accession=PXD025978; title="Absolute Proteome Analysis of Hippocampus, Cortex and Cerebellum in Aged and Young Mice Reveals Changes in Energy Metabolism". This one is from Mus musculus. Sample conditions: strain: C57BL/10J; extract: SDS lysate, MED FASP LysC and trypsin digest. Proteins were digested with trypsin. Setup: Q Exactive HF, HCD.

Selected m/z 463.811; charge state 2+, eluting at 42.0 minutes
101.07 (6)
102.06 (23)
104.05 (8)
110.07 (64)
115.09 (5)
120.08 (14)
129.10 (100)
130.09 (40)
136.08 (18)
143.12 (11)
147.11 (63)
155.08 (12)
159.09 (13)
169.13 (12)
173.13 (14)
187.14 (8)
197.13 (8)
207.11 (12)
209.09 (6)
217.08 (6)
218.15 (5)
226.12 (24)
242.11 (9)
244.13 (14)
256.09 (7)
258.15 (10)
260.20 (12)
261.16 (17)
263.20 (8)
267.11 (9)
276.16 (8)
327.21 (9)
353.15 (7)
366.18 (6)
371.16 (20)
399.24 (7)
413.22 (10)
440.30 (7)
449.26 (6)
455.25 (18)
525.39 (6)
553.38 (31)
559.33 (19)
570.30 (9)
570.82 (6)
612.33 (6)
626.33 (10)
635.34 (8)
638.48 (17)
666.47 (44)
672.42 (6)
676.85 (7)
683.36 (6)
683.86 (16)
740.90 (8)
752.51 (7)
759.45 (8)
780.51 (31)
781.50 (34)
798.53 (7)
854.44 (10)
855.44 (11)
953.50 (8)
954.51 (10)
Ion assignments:
- 147.11: y1 +K
- 261.16: y2 +N
- 327.21: b3 +AVR
- 440.30: b4 +I
- 553.38: b5 +L
- 666.47: b6 +L
- 780.51: b7 +N
- 129.10: y1-H2O
- 130.09: y1-NH3
- 244.13: y2-NH3
- 143.12: a2
- 525.39: a5
- 638.48: a6
- 752.51: a7
Potential peptides:
  AVRILLNK, confident, 99%
Modified residues: none
Formula: C42H79N13O10
Monoisotopic mass: 925.6073 Da
Bond coverage: 5 of 7
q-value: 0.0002
Observed mass: 925.607 Da
Order taken from the database: A1-R3